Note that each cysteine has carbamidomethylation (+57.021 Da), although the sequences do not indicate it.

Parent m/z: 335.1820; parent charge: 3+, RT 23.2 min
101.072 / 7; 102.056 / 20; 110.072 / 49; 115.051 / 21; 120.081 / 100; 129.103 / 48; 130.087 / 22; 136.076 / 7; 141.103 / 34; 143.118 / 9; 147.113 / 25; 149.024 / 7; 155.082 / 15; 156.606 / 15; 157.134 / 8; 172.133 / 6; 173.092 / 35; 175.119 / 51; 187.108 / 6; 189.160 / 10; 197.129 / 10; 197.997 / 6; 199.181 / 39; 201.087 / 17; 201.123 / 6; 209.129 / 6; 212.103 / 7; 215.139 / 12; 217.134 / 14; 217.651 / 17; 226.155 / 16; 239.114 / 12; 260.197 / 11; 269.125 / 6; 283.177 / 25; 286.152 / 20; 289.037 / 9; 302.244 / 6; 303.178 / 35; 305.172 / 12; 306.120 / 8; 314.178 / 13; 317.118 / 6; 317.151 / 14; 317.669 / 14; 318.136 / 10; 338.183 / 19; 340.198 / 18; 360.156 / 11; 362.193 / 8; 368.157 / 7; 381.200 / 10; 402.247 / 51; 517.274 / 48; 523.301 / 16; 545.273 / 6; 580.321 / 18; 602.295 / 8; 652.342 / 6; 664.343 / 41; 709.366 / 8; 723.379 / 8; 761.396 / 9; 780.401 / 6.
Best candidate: K(gg)PFDVQR [99%]
Molecular formula: C44H70N14O13
Theoretical neutral mass: 1002.5247 Da
Precursor mass error: -0.5 ppm
Explained intensity: 36%
Bonds covered: 6 of 6
From protein: Nuclear receptor subfamily 2 group C member 2 (NR2C2, P49116)
Location: 192-198
Taxon: Homo sapiens
Observed mass: 1002.524 Da
Identified fragments: y(1) at 175.119; y(2) at 303.178; y(3) at 402.247; y(4) at 517.274; y(5) at 664.343; y(6) at 761.396; y(6)^2 at 381.200; b(2) at 340.198; b(4) at 602.295; y(2)-NH3 at 286.152; int PFD at 360.156; imm(Q) at 101.072; imm(F) at 120.081

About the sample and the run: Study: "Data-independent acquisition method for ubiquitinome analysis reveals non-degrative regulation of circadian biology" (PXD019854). Organism of origin: Homo sapiens. The study develops a data-independent acquisition workflow for antibody-enriched diGly (ubiquitin remnant) peptides and applies it to TNF signaling and the circadian ubiquitinome in human cell lines. Digestion protease: trypsin. For these measurements the instrument was Q Exactive and fragmentation was done by HCD.